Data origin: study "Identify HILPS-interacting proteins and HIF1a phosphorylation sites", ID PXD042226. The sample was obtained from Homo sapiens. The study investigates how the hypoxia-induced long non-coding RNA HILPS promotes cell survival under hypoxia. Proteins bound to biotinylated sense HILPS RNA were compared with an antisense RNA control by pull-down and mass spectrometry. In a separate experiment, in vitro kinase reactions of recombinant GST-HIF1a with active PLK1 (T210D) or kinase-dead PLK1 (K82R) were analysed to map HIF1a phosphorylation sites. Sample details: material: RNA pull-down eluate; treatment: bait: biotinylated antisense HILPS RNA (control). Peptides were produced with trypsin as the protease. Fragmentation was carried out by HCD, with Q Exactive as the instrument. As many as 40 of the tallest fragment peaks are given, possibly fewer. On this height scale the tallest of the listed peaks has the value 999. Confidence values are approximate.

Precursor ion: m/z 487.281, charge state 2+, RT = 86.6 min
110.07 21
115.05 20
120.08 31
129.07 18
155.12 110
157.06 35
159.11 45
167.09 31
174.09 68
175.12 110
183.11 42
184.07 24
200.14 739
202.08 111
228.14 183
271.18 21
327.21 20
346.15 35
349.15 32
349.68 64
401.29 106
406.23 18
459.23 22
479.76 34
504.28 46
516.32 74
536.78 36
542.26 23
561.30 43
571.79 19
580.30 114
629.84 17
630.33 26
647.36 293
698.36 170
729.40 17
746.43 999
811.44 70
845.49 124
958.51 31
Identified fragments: y1 175.12, y3 401.29, y4 516.32, y5 647.36, y6 746.43, y7 845.49, b1 129.07, b2 228.14, b3 327.21, y2-NH3 271.18, y5-NH3 630.33, y6-NH3 729.40, a2 200.14, internal VMD 346.15, internal VMDL 459.23
Top hit: [Carbamidomethyl]-AVVMDLLR
Assignment confidence: 0.85
Molecular formula: C42H76N12O12S
Theoretical neutral mass: 972.5426 Da
Explained intensity: 69%
Backbone bonds with an ion: 6 of 7
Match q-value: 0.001
Protein's organism: Homo sapiens
Residues whose order the peaks leave open: none